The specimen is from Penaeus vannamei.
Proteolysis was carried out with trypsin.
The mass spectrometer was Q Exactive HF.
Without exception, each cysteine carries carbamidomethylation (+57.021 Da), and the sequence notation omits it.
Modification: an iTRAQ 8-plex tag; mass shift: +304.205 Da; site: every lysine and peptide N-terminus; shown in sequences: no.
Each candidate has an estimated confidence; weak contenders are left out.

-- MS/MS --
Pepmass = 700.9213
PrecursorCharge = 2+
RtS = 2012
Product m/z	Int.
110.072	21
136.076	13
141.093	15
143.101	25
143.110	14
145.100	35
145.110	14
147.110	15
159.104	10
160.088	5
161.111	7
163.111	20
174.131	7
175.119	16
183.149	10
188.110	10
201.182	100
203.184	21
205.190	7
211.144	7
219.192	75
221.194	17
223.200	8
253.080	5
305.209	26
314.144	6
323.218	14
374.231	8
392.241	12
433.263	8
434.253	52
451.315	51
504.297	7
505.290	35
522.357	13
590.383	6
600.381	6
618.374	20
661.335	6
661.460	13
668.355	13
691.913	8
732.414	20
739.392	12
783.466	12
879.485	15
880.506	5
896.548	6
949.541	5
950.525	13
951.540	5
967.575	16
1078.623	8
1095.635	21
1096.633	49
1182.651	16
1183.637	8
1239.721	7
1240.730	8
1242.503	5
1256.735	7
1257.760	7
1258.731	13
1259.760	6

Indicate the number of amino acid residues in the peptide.
7 residues in total.

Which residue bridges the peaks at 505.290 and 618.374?
Taking the difference yields 113.084, in agreement with leucine or isoleucine (L/I), residue mass 113.084.

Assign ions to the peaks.
305.209 = tag ion, 392.241 = y4²⁺, 434.253 = b1, 451.315 = y1, 505.290 = b2, 522.357 = y2, 590.383 = a3, 618.374 = b3, 691.913 = p-H2O²⁺, 732.414 = b4, 783.466 = y4, 879.485 = b5, 896.548 = y5, 950.525 = b6, 967.575 = y6

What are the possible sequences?
EAINFAK
Assignment confidence: confident
Runners-up: none in contention

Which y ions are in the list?
y1, y2, y4, y5 and y6.

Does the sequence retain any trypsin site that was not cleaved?
Missed cleavages: none.